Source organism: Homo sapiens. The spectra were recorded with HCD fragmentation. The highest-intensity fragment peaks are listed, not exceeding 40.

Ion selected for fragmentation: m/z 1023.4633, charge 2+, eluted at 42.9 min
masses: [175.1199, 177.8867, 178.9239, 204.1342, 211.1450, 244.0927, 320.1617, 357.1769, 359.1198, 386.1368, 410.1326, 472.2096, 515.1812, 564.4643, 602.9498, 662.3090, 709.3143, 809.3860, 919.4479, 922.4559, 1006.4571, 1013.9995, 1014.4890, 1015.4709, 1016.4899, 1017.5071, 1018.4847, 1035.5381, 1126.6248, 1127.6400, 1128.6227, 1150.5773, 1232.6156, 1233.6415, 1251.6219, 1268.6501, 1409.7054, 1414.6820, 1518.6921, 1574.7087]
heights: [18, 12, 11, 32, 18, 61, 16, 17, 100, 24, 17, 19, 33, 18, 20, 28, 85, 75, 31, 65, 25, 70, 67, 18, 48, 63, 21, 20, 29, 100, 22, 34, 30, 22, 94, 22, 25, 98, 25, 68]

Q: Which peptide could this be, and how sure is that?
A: DQDLC(cam)YTDILFTEQER
Probability: 99%

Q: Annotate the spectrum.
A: 175.1199 = y1+, 244.0927 = b2+, 357.1769 = internal QDL, 359.1198 = b3+, 472.2096 = b4+, 662.3090 = y5+, 809.3860 = y6+, 922.4559 = y7+, 1035.5381 = y8+, 1150.5773 = y9+, 1251.6219 = y10+, 1414.6820 = y11+, 1574.7087 = y12+

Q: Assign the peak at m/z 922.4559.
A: Ion: y7+. m/z: 922.4559. Corresponds to the last 7 residues (LFTEQER), charge 1+.

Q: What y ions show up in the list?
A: y1, y5, y6, y7, y8, y9, y10, y11 and y12.